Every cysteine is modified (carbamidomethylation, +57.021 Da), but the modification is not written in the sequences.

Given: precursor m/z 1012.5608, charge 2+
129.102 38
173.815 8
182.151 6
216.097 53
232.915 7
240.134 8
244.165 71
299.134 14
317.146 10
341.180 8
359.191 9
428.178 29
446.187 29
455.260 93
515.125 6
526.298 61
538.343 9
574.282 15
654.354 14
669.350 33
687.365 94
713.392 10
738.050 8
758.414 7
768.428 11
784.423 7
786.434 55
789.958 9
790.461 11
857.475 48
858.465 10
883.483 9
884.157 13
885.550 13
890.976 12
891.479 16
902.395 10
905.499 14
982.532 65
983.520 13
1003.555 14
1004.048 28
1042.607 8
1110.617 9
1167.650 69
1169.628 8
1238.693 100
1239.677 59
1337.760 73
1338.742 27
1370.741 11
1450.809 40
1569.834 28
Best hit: SQTEKLVAGKSQIQAPNPK
Estimated confidence: very high, 99%
Next best: n/a
PTMs: none
Monoisotopic mass: 2023.1062 Da
Matched intensity: 86%
Backbone bonds with an ion: 13 of 18
Source protein: Semenogelin-1 (SEMG1, P04279)
Precursor neutral mass: 2023.107 Da
Residues whose order the peaks leave open: S1-Q2, S11-I13, P16-N17, P18-K19
Peak annotations: y1-H2O at 129.10, b2 at 216.10, y2 at 244.17, b3-H2O at 299.13, b3 at 317.15, y3-NH3 at 341.18, internal TEK at 359.19, b4-H2O at 428.18, b4 at 446.19, y4 at 455.26, y5 at 526.30, b5 at 574.28, y6 at 654.35, b6-H2O at 669.35, b6 at 687.37, b7-H2O at 768.43, b7 at 786.43, y15²⁺ at 789.96, y15²⁺ isotope at 790.46, b8 at 857.48, b17²⁺ at 890.98, b17²⁺ isotope at 891.48, y9 at 982.53, precursor-H2O²⁺ at 1003.56, precursor-NH3²⁺ at 1004.05, b10 at 1042.61, y10 at 1110.62, y11 at 1167.65, y12 at 1238.69, b12-H2O at 1239.68, y13 at 1337.76, b13 at 1370.74, y14 at 1450.81, b15 at 1569.83

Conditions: Material from Homo sapiens was analysed. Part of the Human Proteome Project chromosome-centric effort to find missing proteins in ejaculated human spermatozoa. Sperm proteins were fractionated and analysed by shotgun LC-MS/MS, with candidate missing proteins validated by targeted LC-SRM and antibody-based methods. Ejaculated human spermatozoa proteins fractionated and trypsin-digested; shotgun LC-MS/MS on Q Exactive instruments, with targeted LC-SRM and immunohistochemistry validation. Recorded for this sample: material: ejaculated spermatozoa. MS/MS fragmentation: HCD.